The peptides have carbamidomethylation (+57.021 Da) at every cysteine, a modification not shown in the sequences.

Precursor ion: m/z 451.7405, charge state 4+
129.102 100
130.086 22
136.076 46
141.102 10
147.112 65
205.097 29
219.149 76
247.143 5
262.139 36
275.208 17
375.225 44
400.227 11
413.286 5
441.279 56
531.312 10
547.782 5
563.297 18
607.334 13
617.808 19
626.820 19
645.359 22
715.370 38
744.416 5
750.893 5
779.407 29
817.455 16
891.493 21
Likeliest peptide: VFGATDGHKFVNGVLDK
Est. probability: 0.99
Other candidates: none in contention
Theoretical neutral mass: 1802.9315 Da; Error: +0.8 ppm; Matched intensity: 70%; Cleavages seen: 10 of 16; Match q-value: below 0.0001; Source protein: Transcription antitermination protein NusB (nusB, Q88QH5); Observed mass: 1802.933 Da; Order not fixed by the main ion series: V1-F2, A4-D6, G7-K9, G13-V14
Labelled peaks:
129.102 100 y1-H2O
130.086 22 y1-NH3
136.076 46 ?
141.102 10 ?
147.112 65 y1
205.097 29 FG internal
219.149 76 a2
247.143 5 b2
262.139 36 y2
275.208 17 ?
375.225 44 y3
400.227 11 ?
413.286 5 ?
441.279 56 ?
531.312 10 y5
547.782 5 ?
563.297 18 ?
607.334 13 y11++
617.808 19 ?
626.820 19 ?
645.359 22 y6
715.370 38 b14++
744.416 5 y7
750.893 5 y14++
779.407 29 y15++
817.455 16 ?
891.493 21 y8

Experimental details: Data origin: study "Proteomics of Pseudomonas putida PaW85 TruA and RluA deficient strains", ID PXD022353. The sample analysed here came from Pseudomonas putida KT2440. Sample conditions: strain: PaW85 (KT2440 isogenic); material: whole cells; genotype: truA deletion; medium: M9 glucose + casamino acids; time: mid-log phase. Protease: trypsin. Tandem mass spectra were obtained on LTQ Orbitrap XL.